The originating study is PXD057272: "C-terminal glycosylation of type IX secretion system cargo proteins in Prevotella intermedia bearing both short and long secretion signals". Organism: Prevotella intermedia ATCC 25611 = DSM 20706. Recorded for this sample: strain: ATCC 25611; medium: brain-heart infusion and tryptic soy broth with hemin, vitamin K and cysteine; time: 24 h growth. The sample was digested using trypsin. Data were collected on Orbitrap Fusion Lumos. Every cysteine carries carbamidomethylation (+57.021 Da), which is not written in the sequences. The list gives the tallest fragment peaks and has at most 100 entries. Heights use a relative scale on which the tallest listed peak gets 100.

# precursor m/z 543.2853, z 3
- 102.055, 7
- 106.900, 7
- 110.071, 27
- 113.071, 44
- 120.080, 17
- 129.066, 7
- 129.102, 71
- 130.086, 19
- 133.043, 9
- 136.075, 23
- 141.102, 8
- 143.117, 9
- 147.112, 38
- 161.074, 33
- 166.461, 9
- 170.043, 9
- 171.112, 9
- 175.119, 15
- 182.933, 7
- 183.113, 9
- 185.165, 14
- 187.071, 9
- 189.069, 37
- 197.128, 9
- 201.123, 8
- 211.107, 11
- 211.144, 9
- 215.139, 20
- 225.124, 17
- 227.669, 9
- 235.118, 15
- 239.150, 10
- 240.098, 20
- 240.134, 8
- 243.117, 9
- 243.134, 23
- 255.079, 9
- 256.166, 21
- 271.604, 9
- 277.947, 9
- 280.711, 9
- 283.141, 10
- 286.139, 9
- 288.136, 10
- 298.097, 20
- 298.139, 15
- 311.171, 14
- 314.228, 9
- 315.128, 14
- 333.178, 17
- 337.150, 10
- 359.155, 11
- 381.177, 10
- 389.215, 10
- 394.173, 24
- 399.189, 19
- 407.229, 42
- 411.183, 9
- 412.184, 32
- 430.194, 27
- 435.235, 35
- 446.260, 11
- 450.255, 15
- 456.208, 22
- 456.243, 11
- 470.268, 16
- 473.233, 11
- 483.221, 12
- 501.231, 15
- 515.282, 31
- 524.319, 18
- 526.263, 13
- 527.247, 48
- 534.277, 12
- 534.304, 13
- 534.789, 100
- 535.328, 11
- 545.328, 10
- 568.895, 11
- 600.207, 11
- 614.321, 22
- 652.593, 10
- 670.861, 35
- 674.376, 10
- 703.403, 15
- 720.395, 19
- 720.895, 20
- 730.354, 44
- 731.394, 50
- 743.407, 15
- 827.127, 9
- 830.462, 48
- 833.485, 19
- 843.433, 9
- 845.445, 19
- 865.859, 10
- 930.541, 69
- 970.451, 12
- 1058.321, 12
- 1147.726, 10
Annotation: 147.112 y1 +K, 407.229 y3 +PY, 535.328 y4 +K, 833.485 y7 +GQI, 930.541 y8 +P, 534.304 y9(2+) +H, 614.321 y10(2+) +C, 670.861 y11(2+) +L, 720.395 y12(2+) +V, 189.069 b2 +GM, 288.136 b3 +V, 129.102 y1-18, 130.086 y1-17, 389.215 y3-18, 161.074 a2, 283.141 int PGQ, 411.183 int LCH, 524.319 int PGQIK, 110.071 immonium H, 133.043 immonium C(cam), 136.075 immonium Y, 720.895 y12(2+)+i
Proposed peptide: GMVLCHPGQIKPYK (0.99)
Modifications: only the fixed ones
Formula: C73H118N20O18S2
Calculated monoisotopic mass: 1626.8374 Da
Precursor error: -2.1 ppm
Matched intensity: 30%
Bond coverage: 9 of 13
Taxon: Prevotella intermedia
Neutral mass: 1626.834 Da
Residues whose order the peaks leave open: G1-M2, G8-I10, P12-Y13
Probably co-isolated: QQVGEVLGEK/2 at m/z 543.79, with 333.178 y3, 446.260 y4, 545.328 y5, 674.376 y6, 731.394 y7, 830.462 y8